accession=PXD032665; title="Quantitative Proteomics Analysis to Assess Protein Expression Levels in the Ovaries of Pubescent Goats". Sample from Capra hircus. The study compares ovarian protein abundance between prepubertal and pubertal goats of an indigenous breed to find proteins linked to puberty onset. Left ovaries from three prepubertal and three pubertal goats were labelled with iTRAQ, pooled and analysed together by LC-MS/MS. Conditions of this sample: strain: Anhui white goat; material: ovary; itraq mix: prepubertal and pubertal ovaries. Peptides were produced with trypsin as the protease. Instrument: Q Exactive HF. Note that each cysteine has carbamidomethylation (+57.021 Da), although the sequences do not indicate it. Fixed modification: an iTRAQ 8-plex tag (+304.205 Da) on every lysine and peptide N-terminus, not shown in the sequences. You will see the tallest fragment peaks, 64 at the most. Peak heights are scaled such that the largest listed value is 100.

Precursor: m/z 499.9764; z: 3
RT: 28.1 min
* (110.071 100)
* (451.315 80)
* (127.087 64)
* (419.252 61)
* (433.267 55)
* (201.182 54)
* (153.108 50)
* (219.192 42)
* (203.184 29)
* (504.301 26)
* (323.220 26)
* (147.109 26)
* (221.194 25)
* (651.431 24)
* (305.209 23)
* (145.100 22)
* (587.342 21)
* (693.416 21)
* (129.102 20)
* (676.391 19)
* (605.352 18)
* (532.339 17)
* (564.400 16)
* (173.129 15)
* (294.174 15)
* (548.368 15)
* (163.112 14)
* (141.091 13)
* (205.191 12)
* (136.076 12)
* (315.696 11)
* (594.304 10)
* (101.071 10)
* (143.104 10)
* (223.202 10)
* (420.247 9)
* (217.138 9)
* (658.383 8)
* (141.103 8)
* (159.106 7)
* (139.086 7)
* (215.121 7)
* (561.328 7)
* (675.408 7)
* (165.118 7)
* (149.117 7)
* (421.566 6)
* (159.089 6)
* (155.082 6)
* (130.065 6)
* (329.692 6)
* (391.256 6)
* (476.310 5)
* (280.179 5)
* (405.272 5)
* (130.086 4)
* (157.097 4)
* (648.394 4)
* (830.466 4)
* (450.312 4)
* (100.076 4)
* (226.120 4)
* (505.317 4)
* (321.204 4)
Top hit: QATIESLK
P(correct): 98%
Precursor error: +3.3 ppm | Intensity explained: 25% | Bond coverage: 6 of 7 | Neutral mass: 1496.907 Da | Order not fixed by the main ion series: I4-E5
Assignments: 101.071: Q immonium, 305.209: tag ion, 405.272: a1, 433.267: b1, 451.315: y1, 476.310: a2, 504.301: b2, 564.400: y2, 587.342: b3-H2O, 605.352: b3, 651.431: y3